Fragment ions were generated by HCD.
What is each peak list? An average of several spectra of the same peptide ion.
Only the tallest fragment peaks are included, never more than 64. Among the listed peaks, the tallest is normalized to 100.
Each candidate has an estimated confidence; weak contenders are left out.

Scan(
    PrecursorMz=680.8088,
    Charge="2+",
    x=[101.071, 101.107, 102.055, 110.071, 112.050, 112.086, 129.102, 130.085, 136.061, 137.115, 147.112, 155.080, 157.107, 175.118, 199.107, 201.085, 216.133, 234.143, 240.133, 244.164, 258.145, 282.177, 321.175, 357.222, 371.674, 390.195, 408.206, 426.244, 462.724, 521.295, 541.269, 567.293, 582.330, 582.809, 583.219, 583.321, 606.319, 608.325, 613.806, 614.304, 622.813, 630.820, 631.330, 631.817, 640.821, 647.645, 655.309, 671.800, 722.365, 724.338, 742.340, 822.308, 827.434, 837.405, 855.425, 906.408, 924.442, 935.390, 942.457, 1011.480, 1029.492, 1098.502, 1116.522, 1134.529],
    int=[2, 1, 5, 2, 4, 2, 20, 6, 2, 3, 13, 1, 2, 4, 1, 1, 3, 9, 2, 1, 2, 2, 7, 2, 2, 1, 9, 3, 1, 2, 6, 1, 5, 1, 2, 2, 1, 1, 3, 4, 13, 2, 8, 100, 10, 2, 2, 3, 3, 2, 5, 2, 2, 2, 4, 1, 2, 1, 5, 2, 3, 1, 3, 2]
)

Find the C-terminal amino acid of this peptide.
K, that is, lysine.

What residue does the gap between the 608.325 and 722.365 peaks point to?
The step is 114.040; asparagine (N) has residue mass 114.043 and matches it.

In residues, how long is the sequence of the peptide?
It has 12 residues.

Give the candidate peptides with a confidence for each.
- RTVS[Phospho]DNSLSSSK (95%)

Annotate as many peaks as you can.
147.112 [y1 +K]; 234.143 [y2 +S]; 321.175 [y3 +S]; 408.206 [y4 +S]; 521.295 [y5 +L]; 608.325 [y6 +S]; 722.365 [y7 +N]; 357.222 [b3 +RTV]; 129.102 [y1-H2O]; 130.085 [y1-NH3]; 216.133 [y2-H2O]; 390.195 [y4-H2O]; 906.408 [y9-H3PO4]; 426.244 [b4-H3PO4]; 541.269 [b5-H3PO4]; 655.309 [b6-H3PO4]; 742.340 [b7-H3PO4]; 822.308 [b7-H2O]; 371.674 [b7-H3PO4^2+]; 855.425 [b8-H3PO4]; 935.390 [b8-H2O]; 942.457 [b9-H3PO4]; 1029.492 [b10-H3PO4]; 1116.522 [b11-H3PO4]; 631.817 [p-H3PO4^2+]; 671.800 [p-H2O^2+]; 101.107 [imm K]; 112.086 [imm R-NH3]

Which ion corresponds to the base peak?
m/z 631.817 represents p-H3PO4^2+, namely the whole peptide after loss of phosphoric acid.

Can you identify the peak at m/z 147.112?
m/z 147.112: y1, the last residue (K), charge 1+.

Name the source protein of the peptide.
Formin-binding protein 1 (Fnbp1, Q80TY0), residues 293 to 304.

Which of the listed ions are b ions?
b3.